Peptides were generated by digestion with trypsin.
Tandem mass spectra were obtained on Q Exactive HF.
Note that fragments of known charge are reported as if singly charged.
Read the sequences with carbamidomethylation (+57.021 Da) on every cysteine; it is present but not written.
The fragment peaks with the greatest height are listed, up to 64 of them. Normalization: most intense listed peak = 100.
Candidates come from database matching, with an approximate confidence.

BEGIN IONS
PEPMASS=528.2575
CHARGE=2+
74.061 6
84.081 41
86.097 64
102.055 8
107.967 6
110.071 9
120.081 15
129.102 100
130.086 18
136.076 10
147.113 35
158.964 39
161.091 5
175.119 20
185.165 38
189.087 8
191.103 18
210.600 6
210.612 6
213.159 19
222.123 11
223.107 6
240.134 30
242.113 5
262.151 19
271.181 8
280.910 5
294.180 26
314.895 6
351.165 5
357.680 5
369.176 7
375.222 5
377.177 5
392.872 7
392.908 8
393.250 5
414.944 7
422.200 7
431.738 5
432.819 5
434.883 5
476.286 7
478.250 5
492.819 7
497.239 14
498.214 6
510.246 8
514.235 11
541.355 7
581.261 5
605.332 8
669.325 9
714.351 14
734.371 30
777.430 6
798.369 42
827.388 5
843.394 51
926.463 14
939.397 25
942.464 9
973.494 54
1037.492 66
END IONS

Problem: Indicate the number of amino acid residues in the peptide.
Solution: A total of 8 residues.

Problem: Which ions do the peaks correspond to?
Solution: 147.113 (y1); 294.180 (y2); 393.250 (y3); 669.325 (y5); 798.369 (y6); 926.463 (y7); 129.102 (y1-H2O); 130.086 (y1-NH3); 476.286 (y4-CH4SO); 605.332 (y5-CH4SO); 734.371 (y6-CH4SO); 240.134 (b2-H2O); 369.176 (b3-H2O); 498.214 (b4-H2O); 102.055 (a1); 84.081 (imm(K-NH3)); 120.081 (imm(F))

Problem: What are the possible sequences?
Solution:
  EKEEM(ox)VFK	99%

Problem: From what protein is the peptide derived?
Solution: Oligopeptide transport ATP-binding protein AppF (appF, A0A2K5AS19), residues 146 to 153.

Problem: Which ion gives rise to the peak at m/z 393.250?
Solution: The ion observed at m/z 393.250 is y3. It represents the last 3 residues (VFK), charge 1+.

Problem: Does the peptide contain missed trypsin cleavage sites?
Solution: 1: after K2.

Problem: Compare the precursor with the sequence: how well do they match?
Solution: 0.0 ppm, based on a calculated m/z of 528.2575.